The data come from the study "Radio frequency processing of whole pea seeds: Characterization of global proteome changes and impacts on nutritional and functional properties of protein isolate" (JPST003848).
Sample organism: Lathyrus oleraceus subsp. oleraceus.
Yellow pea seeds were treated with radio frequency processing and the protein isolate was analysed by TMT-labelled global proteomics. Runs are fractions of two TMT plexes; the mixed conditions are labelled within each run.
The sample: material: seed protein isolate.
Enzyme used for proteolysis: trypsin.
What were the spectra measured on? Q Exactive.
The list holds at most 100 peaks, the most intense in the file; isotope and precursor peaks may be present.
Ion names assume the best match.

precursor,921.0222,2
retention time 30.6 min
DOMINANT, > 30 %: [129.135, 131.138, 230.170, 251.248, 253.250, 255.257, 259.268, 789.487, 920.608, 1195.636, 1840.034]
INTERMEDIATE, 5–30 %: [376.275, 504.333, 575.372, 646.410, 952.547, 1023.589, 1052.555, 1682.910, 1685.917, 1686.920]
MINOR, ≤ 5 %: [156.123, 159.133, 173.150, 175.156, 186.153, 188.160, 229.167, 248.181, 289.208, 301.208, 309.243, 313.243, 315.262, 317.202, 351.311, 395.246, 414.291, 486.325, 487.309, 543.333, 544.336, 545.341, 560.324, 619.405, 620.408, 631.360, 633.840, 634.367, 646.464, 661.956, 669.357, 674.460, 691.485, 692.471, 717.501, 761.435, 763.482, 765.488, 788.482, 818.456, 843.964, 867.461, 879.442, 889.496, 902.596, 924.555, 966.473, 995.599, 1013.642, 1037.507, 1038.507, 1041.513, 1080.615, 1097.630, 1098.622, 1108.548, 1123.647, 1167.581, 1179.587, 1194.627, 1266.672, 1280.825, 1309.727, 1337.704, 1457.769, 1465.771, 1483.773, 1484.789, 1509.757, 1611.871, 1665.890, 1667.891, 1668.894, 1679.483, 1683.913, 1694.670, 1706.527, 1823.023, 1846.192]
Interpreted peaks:
376.275,y1
504.333,y2
575.372,y3
646.410,y4
761.435,y5
818.456,y6
889.496,y7
1052.555,y8
1167.581,y9
317.202,b1
674.460,b2
789.487,b3
952.547,b4
1023.589,b5
1080.615,b6
1195.636,b7
1266.672,b8
633.840,b8 2+
1337.704,b9
669.357,b9 2+
1465.771,b10
486.325,y2-H2O
487.309,y2-NH3
289.208,a1
646.464,a2
924.555,a4
995.599,a5
230.170,tag ion
129.135,reporter ion
131.138,reporter ion
Interpretation: (+229.16)-SK(+229.16)DYAGDAAQK(+229.16)
Assignment confidence: firm, 99%
Modifications: a TMT 6/10/11-plex tag on the N-terminus, a TMT 6/10/11-plex tag on K2 and a TMT 6/10/11-plex tag on K11
Formula: C72[13C]12H136N17[15N]3O25
Monoisotopic mass: 1840.0299 Da
Precursor mass error: -0.0 ppm
Backbone bonds with an ion: 10 of 10
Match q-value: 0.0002
Species: Pisum sativum
Neutral mass: 1840.030 Da